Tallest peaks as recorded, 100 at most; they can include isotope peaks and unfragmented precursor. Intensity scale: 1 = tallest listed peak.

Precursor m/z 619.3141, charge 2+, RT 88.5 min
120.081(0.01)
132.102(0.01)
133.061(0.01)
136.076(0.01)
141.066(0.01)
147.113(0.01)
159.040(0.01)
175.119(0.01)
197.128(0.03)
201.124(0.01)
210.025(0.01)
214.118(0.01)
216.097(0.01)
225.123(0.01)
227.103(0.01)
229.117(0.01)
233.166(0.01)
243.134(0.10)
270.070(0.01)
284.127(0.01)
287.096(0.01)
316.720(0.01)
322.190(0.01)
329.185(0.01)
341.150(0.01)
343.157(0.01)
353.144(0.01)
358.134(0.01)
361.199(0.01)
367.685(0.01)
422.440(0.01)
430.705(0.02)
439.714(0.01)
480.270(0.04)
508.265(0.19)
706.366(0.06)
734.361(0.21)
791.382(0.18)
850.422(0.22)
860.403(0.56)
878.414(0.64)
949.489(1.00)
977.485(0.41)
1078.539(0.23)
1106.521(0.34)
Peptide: RFGFPEGSVEL
ID confidence: 99%
Backbone bonds with an ion: 7 of 10
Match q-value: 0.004
Organism: Homo sapiens
Precursor neutral mass: 1236.614 Da
Stretches of unproven order: R1-G3, P5-E6
Marked peaks:
- Imm-F, 120.081
- y1, 132.102
- internal VE-28, 201.124
- internal PE, 227.103
- internal VE, 229.117
- y2-18, 243.134
- b3, 361.199
- b6(2+), 367.685
- b8-18(2+), 430.705
- b8(2+), 439.714
- a4, 480.270
- b4, 508.265
- a6, 706.366
- b6, 734.361
- b7, 791.382
- a8, 850.422
- b8-18, 860.403
- b8, 878.414
- a9, 949.489
- b9, 977.485
- b10, 1106.521

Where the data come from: The biological material was derived from Homo sapiens. The study asks whether the tumor extracellular matrix directly educates tumor-associated macrophage phenotypes in ovarian cancer omental metastasis. Patient metastatic tissues were decellularized, and their ECM composition was profiled by ECM-focused proteomics; these profiles were grouped into ECM composition groups and related to disease score and immune cell counts. Monocytes were then cultured on the decellularized tissues. The sample: clinical group: ovarian cancer metastasis; extract: ECM enrichment, urea solubilization, trypsin digest. The peptides result from digestion with trypsin. Mass spectrometer used: Q Exactive.